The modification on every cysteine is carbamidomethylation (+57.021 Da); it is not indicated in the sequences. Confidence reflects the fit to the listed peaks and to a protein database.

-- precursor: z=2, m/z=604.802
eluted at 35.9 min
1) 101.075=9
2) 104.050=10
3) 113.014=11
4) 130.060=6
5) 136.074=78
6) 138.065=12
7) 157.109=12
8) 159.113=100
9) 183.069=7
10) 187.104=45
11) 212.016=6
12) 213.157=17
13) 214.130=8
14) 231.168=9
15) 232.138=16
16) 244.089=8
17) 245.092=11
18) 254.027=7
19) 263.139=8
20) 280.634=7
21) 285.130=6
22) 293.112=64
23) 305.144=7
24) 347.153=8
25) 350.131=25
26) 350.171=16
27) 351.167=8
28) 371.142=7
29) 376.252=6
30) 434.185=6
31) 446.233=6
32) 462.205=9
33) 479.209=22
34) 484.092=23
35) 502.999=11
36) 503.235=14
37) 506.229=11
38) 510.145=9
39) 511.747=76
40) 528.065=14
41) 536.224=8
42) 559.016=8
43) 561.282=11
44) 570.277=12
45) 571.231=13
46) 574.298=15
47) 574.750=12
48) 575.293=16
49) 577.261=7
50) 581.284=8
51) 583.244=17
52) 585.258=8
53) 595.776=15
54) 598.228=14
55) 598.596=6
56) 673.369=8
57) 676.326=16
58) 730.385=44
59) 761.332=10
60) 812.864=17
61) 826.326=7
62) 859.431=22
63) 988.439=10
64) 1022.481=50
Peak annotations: 232.138 (y2), 446.233 (y4), 574.298 (y5), 673.369 (y6), 730.385 (y7), 859.431 (y8), 1022.481 (y9), 511.747 (y9 2+), 561.282 (y10 2+), 187.104 (b2), 350.171 (b3), 479.209 (b4), 157.109 (y1-H2O), 214.130 (y2-H2O), 503.235 (y9-NH3 2+), 159.113 (a2), 263.139 (internal-VY), 293.112 (internal-YE), 350.131 (internal-YEG), 136.074 (immonium Y)
Candidate: SVYEGVQDVGR
Match confidence: 99%
Runners-up: none found
Modifications: none; Elemental formula: C51H81N15O19; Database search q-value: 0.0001; Protein match: ABC transporter permease (sufB, I3R2U1); Position in protein: 294-304; Order taken from the database: D8-V9, G10-R11

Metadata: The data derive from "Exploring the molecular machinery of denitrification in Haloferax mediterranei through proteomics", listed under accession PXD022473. The origin of the sample is Haloferax mediterranei ATCC 33500. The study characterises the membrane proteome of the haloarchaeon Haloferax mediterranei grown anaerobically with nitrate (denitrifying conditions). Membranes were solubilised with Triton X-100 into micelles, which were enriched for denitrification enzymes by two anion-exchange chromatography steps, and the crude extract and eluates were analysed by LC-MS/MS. Experimental condition: strain: R-4 (ATCC 33500); material: membrane fraction (detergent micelles); genotype: wild type; treatment: anaerobic with 50 mM nitrate (denitrifying); time: 6 days anaerobic incubation; medium: 20% salt water with 0.5% yeast extract; extract: Triton X-100 solubilised membrane proteins; method: reversed-phase peptide LC, positive ESI QTOF, Auto MS/MS. Proteins were cut into peptides with trypsin. MS/MS fragmentation: CID.